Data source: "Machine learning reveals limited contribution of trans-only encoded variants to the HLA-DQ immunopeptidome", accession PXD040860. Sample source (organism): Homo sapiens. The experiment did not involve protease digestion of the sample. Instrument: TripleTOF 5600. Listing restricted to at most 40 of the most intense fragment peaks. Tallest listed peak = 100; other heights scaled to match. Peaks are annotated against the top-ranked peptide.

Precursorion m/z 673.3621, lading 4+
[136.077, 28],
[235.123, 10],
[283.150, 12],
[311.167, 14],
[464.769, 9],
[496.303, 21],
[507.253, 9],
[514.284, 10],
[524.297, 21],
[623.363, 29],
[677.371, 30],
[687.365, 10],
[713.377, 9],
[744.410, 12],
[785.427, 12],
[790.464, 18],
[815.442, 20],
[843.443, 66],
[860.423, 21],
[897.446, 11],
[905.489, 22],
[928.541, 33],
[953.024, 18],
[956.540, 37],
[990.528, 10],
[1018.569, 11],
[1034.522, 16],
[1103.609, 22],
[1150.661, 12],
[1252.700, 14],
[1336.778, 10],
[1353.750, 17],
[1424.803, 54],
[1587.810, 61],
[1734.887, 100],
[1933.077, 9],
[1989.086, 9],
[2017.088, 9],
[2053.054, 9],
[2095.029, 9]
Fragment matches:
  677.37 y5
  790.46 y6 +L
  905.49 y7 +D
  1018.57 y8 +L
  1252.70 y10 +SF
  1353.75 y11 +T
  1424.80 y12 +A
  1587.81 y13 +Y
  1734.89 y14 +F
  953.02 y16^2 +GI
  1034.52 y17^2 +Y
  524.30 b5
  623.36 b6 +V
  843.44 b8 +YG
  956.54 b9 +I
  1103.61 b10 +F
  496.30 y4-H2O
  785.43 y13-H2O^2
  507.25 b5-NH3
  928.54 a9
  136.08 Y immonium
Peptide: GPRNVVYGIFYATSFLDLYRNPK 0.99
Calculated mass: 2689.4017 Da | Mass error: +6.5 ppm | Explained intensity: 75% | Bonds covered: 13 of 22 | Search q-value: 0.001 | From protein: Sortilin-related receptor (SORL1, Q92673) | Location: 1864-1886 | Taxon: Homo sapiens | Measured neutral mass: 2689.419 Da | Order taken from the database: G1-V5, S14-F15, Y19-K23